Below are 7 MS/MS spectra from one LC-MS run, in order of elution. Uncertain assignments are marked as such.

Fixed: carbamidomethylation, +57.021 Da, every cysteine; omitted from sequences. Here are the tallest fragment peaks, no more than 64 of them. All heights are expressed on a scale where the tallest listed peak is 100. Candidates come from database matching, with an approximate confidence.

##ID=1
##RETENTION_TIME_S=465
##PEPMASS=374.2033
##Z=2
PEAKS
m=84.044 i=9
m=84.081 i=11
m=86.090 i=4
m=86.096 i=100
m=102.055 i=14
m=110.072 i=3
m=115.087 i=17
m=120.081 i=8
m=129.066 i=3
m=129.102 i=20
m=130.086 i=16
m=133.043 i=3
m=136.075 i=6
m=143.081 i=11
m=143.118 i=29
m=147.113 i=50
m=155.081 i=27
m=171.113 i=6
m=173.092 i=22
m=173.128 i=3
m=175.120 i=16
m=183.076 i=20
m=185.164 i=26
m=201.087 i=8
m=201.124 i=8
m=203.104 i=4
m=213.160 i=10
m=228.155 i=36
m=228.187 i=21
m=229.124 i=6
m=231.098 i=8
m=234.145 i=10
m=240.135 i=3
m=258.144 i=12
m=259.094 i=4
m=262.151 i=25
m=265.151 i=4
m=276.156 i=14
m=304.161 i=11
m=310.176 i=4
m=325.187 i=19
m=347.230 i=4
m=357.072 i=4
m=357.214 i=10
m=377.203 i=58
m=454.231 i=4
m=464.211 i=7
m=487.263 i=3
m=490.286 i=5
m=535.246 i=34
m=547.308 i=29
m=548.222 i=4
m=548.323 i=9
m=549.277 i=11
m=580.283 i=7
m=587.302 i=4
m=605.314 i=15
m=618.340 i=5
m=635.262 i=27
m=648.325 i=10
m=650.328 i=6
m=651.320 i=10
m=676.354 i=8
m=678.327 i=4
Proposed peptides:
1) VLASDSR (confidence 0.70)
Measured neutral mass: 746.392 Da
Fragment matches: {"86.096": "Imm-L/I", "535.246": "y5", "185.164": "a2", "262.151": "y2", "175.120": "y1", "648.325": "y6", "213.160": "b2", "464.211": "y4"}

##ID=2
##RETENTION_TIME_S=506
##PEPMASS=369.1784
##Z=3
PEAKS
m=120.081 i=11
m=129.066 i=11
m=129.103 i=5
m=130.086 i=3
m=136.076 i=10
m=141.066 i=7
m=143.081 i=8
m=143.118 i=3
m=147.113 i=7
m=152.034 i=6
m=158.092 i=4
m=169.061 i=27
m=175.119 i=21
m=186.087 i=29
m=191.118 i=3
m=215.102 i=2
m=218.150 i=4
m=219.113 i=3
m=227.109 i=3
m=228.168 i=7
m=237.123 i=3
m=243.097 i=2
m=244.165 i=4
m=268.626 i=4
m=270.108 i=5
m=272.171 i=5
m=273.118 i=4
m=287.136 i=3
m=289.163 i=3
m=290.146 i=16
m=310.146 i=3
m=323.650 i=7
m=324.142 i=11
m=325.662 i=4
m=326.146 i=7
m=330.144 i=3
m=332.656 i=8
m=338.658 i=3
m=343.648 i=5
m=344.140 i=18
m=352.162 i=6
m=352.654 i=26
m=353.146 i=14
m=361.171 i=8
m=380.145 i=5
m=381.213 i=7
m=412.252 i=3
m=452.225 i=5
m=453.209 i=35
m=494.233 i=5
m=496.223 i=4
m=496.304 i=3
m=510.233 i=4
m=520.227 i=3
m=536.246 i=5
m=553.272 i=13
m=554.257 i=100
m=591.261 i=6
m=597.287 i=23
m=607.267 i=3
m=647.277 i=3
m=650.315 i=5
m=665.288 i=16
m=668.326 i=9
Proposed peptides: no confident match
Measured neutral mass: 1104.513 Da

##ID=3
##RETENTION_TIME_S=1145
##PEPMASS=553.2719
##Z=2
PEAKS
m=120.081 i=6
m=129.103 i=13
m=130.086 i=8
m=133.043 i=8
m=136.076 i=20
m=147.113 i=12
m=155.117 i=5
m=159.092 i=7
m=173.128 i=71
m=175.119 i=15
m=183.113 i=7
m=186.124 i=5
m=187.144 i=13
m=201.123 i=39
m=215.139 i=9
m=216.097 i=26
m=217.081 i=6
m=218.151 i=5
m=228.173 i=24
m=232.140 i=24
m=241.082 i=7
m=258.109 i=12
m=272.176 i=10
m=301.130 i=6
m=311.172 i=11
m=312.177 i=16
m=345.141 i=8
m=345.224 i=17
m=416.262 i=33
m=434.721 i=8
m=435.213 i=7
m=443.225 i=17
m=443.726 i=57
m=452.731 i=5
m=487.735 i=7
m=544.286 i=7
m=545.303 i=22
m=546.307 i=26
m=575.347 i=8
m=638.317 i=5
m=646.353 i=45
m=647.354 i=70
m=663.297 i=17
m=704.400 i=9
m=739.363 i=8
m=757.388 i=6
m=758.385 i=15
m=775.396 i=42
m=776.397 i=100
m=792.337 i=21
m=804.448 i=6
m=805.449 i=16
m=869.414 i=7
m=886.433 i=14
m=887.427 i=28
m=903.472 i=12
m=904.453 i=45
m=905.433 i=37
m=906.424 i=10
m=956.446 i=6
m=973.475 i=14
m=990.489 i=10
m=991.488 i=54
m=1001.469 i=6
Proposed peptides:
1) SLLESQEDGK (confidence 0.85)
Formula: C45H76N12O20
Matched intensity: 17%
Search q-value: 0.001
Protein match: A-kinase anchoring protein 12 (AKAP12, A0A3Q2H659)
Measured neutral mass: 1104.529 Da
Fragment matches: {"173.128": "a2", "201.123": "b2", "792.337": "y7", "663.297": "y6", "129.103": "y1-H2O", "147.113": "y1", "345.141": "ESQ internal", "130.086": "y1-NH3", "183.113": "b2-H2O", "1001.469": "y9-NH3", "186.124": "y2-H2O"}

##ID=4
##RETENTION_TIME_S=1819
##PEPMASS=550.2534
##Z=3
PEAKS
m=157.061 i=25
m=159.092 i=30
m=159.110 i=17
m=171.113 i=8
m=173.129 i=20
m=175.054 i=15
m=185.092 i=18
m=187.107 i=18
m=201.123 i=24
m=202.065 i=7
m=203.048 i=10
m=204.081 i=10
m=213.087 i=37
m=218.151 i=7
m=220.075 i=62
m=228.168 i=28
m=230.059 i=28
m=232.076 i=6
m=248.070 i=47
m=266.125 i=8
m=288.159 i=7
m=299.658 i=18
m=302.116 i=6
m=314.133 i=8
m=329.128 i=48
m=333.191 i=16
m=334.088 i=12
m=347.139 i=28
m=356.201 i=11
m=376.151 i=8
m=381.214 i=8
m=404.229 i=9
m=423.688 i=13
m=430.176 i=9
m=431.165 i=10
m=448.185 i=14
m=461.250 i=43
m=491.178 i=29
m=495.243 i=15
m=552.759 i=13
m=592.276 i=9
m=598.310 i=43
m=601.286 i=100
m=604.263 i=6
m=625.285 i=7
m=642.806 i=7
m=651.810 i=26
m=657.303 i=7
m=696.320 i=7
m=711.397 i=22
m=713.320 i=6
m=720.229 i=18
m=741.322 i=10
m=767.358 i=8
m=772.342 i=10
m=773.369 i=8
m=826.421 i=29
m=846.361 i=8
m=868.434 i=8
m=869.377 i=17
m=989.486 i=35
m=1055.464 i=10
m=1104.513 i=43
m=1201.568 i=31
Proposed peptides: no reliable match
Measured neutral mass: 1647.738 Da

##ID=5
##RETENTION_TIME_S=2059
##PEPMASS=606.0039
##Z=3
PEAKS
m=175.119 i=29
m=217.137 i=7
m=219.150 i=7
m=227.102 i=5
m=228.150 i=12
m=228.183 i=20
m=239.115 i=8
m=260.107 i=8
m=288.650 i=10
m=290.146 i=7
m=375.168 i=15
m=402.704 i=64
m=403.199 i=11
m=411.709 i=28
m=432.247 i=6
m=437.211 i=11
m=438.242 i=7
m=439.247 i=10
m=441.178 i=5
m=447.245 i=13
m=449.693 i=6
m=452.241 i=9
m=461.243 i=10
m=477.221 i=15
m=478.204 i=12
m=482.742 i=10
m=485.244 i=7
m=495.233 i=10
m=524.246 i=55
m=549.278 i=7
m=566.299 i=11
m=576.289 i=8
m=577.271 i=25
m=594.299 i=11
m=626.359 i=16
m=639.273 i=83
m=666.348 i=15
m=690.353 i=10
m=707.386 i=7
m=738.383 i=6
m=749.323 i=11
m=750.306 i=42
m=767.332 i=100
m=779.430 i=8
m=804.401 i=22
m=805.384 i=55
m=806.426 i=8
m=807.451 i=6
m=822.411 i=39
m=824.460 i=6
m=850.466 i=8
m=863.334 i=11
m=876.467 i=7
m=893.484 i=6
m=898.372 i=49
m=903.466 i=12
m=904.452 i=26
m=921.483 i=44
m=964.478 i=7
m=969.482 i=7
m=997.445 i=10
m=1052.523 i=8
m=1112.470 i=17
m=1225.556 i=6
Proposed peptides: no reliable match
Measured neutral mass: 1814.990 Da
Part of the spectrum fits: QQTHVLDVMQDSFDR (3+, m/z 606.95): y1 175.119, y2 290.146, y3 437.211, b4 495.233, y4 524.246, b5 594.299, y5 639.273, b6 707.386, y6 767.332, b7 822.411, y7 898.372, b8 921.483, y8 997.445, b9 1052.523, y9 1112.470, y10 1225.556

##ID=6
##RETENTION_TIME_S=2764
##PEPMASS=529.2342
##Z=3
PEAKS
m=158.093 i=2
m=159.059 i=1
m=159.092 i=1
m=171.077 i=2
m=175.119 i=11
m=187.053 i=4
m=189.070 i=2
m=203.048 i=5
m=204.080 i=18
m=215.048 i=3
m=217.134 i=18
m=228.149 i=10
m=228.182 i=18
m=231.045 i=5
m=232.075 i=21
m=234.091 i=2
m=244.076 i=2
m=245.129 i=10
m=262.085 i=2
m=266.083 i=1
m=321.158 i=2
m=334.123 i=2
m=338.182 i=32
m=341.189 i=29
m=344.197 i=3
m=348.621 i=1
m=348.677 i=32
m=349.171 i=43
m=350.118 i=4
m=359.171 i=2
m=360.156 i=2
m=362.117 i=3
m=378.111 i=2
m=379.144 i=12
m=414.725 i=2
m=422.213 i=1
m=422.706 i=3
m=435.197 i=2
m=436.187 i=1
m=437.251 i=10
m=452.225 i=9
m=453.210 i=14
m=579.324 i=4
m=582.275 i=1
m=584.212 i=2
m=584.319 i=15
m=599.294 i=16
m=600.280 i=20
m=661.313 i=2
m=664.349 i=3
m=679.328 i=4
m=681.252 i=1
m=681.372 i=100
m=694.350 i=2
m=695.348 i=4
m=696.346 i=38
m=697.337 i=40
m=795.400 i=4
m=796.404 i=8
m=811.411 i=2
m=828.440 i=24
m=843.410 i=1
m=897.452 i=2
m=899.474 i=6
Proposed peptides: not identified
Measured neutral mass: 1584.681 Da

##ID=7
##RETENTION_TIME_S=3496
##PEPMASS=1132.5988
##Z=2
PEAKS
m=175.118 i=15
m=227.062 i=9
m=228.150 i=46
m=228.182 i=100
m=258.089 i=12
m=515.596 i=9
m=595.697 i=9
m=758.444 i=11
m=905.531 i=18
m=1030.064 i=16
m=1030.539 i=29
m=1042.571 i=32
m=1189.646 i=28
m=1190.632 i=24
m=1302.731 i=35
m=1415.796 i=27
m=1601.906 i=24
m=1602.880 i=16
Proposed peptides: unassigned
Measured neutral mass: 2263.183 Da

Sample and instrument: Sample origin: Equus caballus. Paired proteomic comparison of seminal plasma and spermatozoa fractions obtained from the same ejaculates of adult stallions. The aim is to compare abundance-based functional specialization between the two semen compartments. Recorded for this sample: material: seminal plasma. Digested with trypsin. Data were collected with HCD fragmentation on Q Exactive HF.